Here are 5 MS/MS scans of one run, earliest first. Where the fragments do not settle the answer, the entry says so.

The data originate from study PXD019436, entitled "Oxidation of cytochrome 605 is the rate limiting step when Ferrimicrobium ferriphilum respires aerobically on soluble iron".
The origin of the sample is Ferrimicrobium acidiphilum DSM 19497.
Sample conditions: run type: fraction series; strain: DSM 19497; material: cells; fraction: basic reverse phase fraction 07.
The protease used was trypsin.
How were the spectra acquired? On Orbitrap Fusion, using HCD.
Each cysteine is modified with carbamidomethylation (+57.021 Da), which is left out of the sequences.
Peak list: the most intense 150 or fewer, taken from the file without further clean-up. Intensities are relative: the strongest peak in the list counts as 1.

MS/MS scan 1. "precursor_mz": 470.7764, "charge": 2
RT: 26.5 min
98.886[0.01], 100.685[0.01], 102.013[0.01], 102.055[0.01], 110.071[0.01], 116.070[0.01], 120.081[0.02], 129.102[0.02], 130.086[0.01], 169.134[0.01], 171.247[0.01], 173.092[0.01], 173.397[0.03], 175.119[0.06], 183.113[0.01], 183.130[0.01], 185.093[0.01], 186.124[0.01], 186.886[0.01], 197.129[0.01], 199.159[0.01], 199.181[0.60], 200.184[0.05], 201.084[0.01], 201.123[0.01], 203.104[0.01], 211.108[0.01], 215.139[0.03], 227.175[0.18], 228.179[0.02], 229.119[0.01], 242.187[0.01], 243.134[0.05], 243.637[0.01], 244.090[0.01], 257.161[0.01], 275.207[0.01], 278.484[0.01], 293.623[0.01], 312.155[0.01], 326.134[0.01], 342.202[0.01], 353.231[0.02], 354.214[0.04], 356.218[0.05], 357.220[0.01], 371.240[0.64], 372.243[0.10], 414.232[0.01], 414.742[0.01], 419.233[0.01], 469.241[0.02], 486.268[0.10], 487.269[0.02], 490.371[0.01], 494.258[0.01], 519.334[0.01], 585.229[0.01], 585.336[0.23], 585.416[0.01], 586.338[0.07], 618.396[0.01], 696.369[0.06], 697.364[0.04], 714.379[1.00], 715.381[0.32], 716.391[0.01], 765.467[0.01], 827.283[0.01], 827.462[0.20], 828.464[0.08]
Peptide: IIEVDPVR [high]
Elemental formula: C42H73N11O13
Calculated mass: 939.5389 Da
Protein: Serine hydroxymethyltransferase (glyA, A0A0D8FYN4)
Species: Ferrimicrobium acidiphilum
Explained peaks: 102.055 = E immonium, 169.134 = PV-28 internal, 175.119 = y1, 197.129 = PV internal, 199.181 = a2, 200.184 = a2 M+1, 201.123 = EV-28 internal, 211.108 = EV-18 internal, 215.139 = IE-28 internal, 227.175 = b2, 228.179 = b2 M+1, 229.119 = EV internal, 243.134 = IE internal, 257.161 = y2-17, 312.155 = VDP internal, 342.202 = IEV internal, 353.231 = y3-18, 354.214 = y3-17, 356.218 = b3, 357.220 = b3 M+1, 371.240 = y3, 372.243 = y3 M+1, 414.232 = y7^2, 486.268 = y4, 487.269 = y4 M+1, 585.336 = y5, 586.338 = y5 M+1, 696.369 = y6-18, 714.379 = y6, 715.381 = y6 M+1, 716.391 = y6 M+2, 827.462 = y7, 828.464 = y7 M+1

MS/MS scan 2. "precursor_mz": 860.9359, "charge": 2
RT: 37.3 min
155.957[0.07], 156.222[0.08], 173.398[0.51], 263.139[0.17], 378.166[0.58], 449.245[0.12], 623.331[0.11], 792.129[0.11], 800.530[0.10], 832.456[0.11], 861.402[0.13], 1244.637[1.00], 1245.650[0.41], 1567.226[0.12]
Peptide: VYDVPSDIDASVAELK [fairly high]
Elemental formula: C76H121N17O28
Calculated mass: 1719.8567 Da
Protein: Adenosylhomocysteinase (ahcY, A0A0D8FXT6)
Species: Ferrimicrobium acidiphilum
Explained peaks: 263.139 = b2, 378.166 = b3, 832.456 = y8, 1244.637 = y12, 1245.650 = y12 M+1

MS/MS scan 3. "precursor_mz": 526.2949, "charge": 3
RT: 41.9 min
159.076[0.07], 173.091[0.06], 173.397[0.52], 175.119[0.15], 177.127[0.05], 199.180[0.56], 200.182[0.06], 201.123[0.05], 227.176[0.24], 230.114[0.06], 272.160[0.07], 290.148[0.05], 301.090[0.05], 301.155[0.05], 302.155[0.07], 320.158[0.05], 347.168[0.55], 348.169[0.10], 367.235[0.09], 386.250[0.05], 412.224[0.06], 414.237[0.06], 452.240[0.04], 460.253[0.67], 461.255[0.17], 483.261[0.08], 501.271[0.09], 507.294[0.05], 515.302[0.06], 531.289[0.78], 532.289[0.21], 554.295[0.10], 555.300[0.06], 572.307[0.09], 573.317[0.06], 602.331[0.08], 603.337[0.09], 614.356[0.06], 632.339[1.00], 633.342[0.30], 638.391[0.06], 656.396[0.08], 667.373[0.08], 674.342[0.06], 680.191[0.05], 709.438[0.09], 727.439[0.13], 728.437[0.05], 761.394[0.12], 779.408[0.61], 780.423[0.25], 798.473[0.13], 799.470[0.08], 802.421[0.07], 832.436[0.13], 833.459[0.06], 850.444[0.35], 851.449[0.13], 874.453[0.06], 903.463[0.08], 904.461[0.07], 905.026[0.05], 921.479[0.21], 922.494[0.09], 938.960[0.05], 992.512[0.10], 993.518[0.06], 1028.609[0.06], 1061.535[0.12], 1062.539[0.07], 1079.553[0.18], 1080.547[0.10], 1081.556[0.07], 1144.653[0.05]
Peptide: LLSAISAAAFTALGDR [high]
Elemental formula: C70H117N19O22
Calculated mass: 1575.8621 Da
Protein: Phosphoribosylaminoimidazole-succinocarboxamide synthase (purC2, A0A0D8FVF3)
Species: Ferrimicrobium acidiphilum
Explained peaks: 159.076 = SA internal, 173.091 = TA internal, 175.119 = y1, 199.180 = a2, 200.182 = a2 M+1, 201.123 = LS internal, 227.176 = b2, 230.114 = SAA internal, 272.160 = LSA internal, 290.148 = y2, 347.168 = y3, 348.169 = y3 M+1, 367.235 = b4-18, 452.240 = y9-18^2, 460.253 = y4, 461.255 = y4 M+1, 531.289 = y5, 532.289 = y5 M+1, 632.339 = y6, 633.342 = y6 M+1, 638.391 = b7-18, 656.396 = b7, 709.438 = b8-18, 727.439 = b8, 728.437 = b8 M+1, 761.394 = y7-18, 779.408 = y7, 798.473 = b9, 799.470 = b9 M+1, 832.436 = y8-18, 850.444 = y8, 851.449 = y8 M+1, 903.463 = y9-18, 904.461 = y9-18 M+1, 921.479 = y9, 992.512 = y10, 993.518 = y10 M+1, 1061.535 = y11-18, 1062.539 = y11-18 M+1, 1079.553 = y11

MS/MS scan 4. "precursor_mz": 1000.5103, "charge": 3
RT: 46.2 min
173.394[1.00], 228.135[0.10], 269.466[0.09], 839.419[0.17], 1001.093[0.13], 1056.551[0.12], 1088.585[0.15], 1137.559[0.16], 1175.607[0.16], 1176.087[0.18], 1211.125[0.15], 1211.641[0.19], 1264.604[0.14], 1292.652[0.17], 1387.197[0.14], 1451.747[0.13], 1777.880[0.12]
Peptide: NLSTYASSPIWSVVDGPWKLSSFTTAGK [low]
Explained peaks: 228.135 = b2, 1088.585 = y20^2, 1175.607 = y22^2, 1211.125 = y23^2, 1292.652 = y24^2

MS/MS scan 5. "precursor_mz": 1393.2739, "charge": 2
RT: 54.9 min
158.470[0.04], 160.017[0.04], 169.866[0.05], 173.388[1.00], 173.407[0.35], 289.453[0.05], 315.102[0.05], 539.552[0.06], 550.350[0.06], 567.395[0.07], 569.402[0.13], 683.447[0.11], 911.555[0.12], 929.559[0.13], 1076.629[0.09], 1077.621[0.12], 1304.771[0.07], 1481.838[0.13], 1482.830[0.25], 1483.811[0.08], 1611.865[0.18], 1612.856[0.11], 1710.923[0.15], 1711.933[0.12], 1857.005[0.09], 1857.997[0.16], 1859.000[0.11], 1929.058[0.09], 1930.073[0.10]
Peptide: VLLQLYQAFVEGDADLVEVNPLIVK [fairly high]
Elemental formula: C130H209N29O38
Calculated mass: 2784.5313 Da
Protein: Succinate--CoA ligase [ADP-forming] subunit beta (sucC, A0A0D8FTE7)
Species: Ferrimicrobium acidiphilum
Explained peaks: 550.350 = b5-17, 567.395 = b5, 569.402 = y5, 683.447 = y6, 911.555 = y8, 929.559 = b8, 1076.629 = b9, 1481.838 = y14, 1857.005 = y17, 1857.997 = b17-17, 1859.000 = b17-17 M+1